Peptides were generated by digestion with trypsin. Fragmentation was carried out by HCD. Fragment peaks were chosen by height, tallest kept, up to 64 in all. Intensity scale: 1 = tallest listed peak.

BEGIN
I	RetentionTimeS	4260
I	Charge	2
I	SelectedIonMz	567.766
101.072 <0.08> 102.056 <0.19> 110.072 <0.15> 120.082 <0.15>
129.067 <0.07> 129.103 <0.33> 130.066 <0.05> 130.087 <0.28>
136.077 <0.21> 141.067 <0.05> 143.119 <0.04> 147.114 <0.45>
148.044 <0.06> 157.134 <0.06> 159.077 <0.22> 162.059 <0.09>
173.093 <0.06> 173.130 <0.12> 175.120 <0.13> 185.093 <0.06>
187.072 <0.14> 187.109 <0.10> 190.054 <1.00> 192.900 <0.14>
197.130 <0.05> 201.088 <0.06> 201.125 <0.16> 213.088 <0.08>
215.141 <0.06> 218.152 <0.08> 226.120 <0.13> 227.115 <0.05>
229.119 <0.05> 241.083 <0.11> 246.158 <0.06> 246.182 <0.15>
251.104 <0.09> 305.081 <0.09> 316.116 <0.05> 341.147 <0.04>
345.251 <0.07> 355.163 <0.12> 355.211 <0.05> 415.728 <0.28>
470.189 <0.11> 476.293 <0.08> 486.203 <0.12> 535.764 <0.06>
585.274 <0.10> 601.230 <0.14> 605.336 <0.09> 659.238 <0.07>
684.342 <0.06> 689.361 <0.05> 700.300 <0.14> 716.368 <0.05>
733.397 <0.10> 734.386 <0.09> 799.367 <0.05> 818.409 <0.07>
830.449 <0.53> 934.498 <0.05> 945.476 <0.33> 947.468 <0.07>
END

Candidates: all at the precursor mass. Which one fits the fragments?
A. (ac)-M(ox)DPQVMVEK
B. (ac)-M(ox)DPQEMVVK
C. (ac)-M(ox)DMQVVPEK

(ac)-M(ox)DPQEMVVK, option B. For the b and y ions, the match counts are 8 for A, 12 for B and 6 for C.

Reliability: confident
Peak annotations: 190.054 -> b1 | 830.449 -> y7 | 147.114 -> y1 | 129.103 -> y1-H2O | 945.476 -> y8 | 415.728 -> y7++ | 130.087 -> y1-NH3 | 102.056 -> imm. E | 246.182 -> y2 | 226.120 -> internal PQ | 486.203 -> internal PQEM | 355.163 -> internal PQE | 241.083 -> b2-CH4SO | 470.189 -> internal DPQE | 733.397 -> y6 | 585.274 -> internal PQEMV | 162.059 -> a1 | 605.336 -> y5 | 305.081 -> b2 | 101.072 -> imm. Q | 476.293 -> y4 | 213.088 -> internal DP | 659.238 -> b5 | 345.251 -> y3 | 185.093 -> internal DP-CO | 535.764 -> precursor-CH4SO++ | 684.342 -> internal PQEMVV | 716.368 -> y6-NH3 | 341.147 -> internal DPQ